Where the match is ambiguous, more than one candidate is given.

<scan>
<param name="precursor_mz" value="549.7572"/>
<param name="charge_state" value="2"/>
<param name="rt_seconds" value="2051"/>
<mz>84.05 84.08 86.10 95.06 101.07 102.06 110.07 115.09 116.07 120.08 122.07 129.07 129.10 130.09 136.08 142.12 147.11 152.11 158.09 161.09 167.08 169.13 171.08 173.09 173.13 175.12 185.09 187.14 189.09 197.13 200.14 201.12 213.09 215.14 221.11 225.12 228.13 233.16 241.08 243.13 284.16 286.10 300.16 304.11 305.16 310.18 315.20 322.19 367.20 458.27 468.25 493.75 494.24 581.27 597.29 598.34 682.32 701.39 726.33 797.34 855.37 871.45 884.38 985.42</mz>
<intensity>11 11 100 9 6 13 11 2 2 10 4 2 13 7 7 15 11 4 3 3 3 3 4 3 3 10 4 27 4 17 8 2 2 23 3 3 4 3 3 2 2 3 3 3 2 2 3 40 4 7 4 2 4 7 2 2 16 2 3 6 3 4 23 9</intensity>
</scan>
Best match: ITSDTSGDFR (99%)
Modifications: none; Error: +0.8 ppm; Bond coverage: 8 of 9; Source protein: Annexin A1 (ANXA1, P04083); Position in protein: 168-177; Taxon: Homo sapiens; Precursor neutral mass: 1097.500 Da; Residues whose order the peaks leave open: G7-D8
Labelled peaks:
y1	175.12
y2	322.19
y4	494.24
y5	581.27
y6	682.32
y7	797.34
y8	884.38
y9	985.42
b2	215.14
y1-NH3	158.09
y2-NH3	305.16
b2-H2O	197.13
b3-H2O	284.16
a2	187.14
internal-TS-CO	161.09
internal-TS-H2O	171.08
internal-TS	189.09
internal-TSD-H2O	286.10
internal-TSD	304.11
imm L/I	86.10
imm F	120.08

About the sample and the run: Sample species: Homo sapiens. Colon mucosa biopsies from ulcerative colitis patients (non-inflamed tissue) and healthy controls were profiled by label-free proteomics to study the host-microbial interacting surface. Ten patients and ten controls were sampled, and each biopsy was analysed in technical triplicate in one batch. Sample details: material: colon mucosa biopsy (sigmoid); clinical group: ulcerative colitis (non-inflamed tissue); method: nanoLC C18, Q Exactive Plus, positive DDA, label-free. Fragmentation: HCD.